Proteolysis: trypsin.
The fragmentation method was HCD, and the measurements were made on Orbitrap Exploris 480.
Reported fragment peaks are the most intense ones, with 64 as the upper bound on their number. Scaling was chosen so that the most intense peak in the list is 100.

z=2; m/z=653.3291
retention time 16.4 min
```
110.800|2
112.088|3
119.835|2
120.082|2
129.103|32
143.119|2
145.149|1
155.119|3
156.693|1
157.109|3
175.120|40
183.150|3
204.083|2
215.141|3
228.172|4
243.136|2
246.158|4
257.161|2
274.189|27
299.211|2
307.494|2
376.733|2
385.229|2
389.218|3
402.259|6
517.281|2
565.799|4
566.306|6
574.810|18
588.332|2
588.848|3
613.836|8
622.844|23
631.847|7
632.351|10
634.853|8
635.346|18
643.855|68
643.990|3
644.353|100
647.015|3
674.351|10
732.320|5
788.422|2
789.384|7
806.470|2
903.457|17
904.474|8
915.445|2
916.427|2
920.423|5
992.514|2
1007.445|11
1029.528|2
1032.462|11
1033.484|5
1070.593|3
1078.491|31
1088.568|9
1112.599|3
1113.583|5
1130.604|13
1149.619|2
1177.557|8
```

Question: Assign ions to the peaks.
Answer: 112.09 (Imm-R-NH3), 157.11 (y1-H2O+), 175.12 (y1+), 228.17 (b2+), 257.16 (y2-NH3+), 274.19 (y2+), 299.21 (b3+), 389.22 (y3+), 517.28 (b5+), 674.35 (y6+), 789.38 (y7+), 920.42 (y8+), 1007.45 (y9+), 1032.46 (b10+), 1078.49 (y10+), 1177.56 (y11+)

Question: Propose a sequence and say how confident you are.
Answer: KVASMDGVEDVR [99%]

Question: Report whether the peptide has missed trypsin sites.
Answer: 1 (after K1).

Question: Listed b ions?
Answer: b2, b3, b5 and b10.

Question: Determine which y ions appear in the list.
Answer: y1, y2, y3, y6, y7, y8, y9, y10 and y11.

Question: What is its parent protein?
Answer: Cell division protein FtsX (SAMN02745219_00568, A0A1M6C247, Desulfofundulus thermosubterraneus), residues 142 to 153.